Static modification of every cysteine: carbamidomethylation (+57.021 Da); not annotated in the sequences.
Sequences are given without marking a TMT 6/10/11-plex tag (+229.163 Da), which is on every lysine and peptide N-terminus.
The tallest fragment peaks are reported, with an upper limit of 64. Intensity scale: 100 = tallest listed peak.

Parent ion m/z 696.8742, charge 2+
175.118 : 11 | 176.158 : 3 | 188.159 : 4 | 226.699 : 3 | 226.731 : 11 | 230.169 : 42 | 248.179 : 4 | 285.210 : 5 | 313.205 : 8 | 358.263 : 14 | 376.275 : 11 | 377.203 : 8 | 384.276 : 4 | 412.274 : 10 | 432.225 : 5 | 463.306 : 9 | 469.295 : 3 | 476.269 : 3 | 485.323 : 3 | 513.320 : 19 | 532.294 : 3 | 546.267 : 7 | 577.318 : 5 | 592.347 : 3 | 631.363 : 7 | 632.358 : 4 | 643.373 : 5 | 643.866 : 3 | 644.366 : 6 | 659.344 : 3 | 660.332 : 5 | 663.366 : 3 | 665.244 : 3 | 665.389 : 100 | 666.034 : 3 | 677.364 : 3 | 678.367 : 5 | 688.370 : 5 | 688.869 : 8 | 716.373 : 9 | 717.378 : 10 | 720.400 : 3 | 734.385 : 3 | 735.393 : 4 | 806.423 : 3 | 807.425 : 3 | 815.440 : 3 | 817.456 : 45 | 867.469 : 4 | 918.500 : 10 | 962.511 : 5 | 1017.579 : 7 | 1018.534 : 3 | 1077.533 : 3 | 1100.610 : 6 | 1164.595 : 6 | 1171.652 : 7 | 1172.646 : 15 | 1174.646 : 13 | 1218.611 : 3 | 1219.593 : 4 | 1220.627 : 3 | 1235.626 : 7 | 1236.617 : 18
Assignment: SDNIGPPPPNR
Match confidence: 90%
PTMs: only the fixed ones; Formula: C57[13C]4H98N17[15N]O19; Explained intensity: 19%; Bond coverage: 5 of 10; Residues whose order the peaks leave open: S1-D2, P6-N10
Peak assignments: y1 (175.118), tag ion (230.169), b2 (432.225), b3 (546.267), a4 (631.363), a4 isotope (632.358), b4 (659.344), y6-NH3 (660.332), y6 (677.364), a5 (688.370), b5 (716.373), y7 (734.385), b10 (1218.611)

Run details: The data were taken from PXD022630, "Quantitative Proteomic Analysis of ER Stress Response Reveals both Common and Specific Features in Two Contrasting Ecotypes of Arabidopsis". The biological source of the sample is Arabidopsis thaliana. Conditions of this sample: material: whole seedlings. The sample was digested using trypsin. Fragmentation: HCD; instrument: Q Exactive.